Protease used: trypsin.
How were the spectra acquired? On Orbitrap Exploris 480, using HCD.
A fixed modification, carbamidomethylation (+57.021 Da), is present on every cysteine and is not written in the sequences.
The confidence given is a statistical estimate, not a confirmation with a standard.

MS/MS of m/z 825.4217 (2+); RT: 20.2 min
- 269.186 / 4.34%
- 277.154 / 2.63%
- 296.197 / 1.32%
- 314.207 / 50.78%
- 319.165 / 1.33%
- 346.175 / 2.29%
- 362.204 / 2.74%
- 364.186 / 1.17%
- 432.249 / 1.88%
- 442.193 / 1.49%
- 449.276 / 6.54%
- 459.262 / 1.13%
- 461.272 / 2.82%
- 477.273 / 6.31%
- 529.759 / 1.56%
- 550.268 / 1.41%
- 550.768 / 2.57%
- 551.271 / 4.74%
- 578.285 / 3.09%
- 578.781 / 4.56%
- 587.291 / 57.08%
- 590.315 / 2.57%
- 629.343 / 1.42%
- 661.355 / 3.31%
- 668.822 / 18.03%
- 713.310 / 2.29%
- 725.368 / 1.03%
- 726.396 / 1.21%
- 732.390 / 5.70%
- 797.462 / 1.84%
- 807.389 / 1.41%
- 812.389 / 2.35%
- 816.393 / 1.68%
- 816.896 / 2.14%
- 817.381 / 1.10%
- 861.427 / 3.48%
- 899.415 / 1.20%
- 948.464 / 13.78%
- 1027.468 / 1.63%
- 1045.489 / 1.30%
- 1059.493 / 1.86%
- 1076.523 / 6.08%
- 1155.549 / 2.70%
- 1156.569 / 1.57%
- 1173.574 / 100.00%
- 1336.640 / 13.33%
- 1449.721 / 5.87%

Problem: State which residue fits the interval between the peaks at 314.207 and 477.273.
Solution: The gap comes to 163.066. The residue that fits is tyrosine (Y), residue mass 163.063.

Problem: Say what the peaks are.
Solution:
* 277.154 = LY internal
* 296.197 = b3-H2O
* 314.207 = b3
* 362.204 = y4
* 442.193 = PQSE internal
* 449.276 = a4
* 459.262 = b4-H2O
* 461.272 = y5
* 477.273 = b4
* 529.759 = y11-H2O++
* 578.285 = y12-H2O++
* 578.781 = y12-NH3++
* 587.291 = y12++
* 590.315 = y6
* 661.355 = y7
* 668.822 = y13++
* 725.368 = y14++
* 732.390 = y8
* 861.427 = y9
* 948.464 = y10
* 1059.493 = y11-NH3
* 1076.523 = y11
* 1173.574 = y12
* 1336.640 = y13
* 1449.721 = y14

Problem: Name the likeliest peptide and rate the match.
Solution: {"TVLYPQSEAAEVSGAK": 0.99}

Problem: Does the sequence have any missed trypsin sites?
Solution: It has none.

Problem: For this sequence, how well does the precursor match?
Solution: Computed m/z 825.4227, giving -1.2 ppm error.

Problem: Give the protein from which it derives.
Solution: Polyketide synthase type I (MXAN_3621, Q1D6B5), residues 615 to 630.

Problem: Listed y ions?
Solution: y4, y5, y6, y7, y8, y9, y10, y11, y12, y13 and y14.